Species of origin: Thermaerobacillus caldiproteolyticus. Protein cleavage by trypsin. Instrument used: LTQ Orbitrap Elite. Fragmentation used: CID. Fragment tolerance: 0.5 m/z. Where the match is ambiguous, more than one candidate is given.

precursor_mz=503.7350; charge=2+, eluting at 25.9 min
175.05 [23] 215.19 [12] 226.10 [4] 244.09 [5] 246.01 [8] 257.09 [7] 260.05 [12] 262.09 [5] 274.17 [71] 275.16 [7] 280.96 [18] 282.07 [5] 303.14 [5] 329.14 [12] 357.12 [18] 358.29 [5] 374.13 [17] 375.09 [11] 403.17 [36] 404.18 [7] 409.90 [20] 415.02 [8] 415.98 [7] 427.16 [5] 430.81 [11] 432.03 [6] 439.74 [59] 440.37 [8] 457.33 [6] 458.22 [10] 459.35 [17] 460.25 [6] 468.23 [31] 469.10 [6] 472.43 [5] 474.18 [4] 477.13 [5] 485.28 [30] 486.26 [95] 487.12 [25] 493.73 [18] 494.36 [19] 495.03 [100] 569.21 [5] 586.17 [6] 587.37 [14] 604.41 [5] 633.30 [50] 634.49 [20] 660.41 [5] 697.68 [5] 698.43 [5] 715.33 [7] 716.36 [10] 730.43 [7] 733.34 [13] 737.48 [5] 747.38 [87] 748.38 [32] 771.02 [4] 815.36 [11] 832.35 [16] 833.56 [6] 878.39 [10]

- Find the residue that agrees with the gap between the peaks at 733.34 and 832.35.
  The interval measures 99.01 and matches valine (V), residue mass 99.07.

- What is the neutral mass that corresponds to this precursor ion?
  1005.455 Da, the result of (m/z minus 1.00728) times 2.

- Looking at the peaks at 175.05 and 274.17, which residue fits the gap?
  The match is valine (V): gap 99.12, residue mass 99.07.

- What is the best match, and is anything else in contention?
  AGMNETEVR
Certainty: 99%

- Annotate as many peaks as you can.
  495.03 parent-H2O^2+, 747.38 y6, 274.17 y2, 439.74 y7^2+, 633.30 y5, 403.17 y3, 748.38 y6 iso1, 468.23 y8^2+, 175.05 y1, 634.49 y5 iso1, 357.12 b4-NH3, 374.13 b4, 459.35 y8-H2O^2+, 832.35 b8, 733.34 b7, 260.05 b3, 430.81 y7-H2O^2+, 815.36 b8-NH3, 878.39 y7, 715.33 b7-H2O, 404.18 y3 iso1, 257.09 y2-NH3, 586.17 b6-H2O, 358.29 b4-NH3 iso1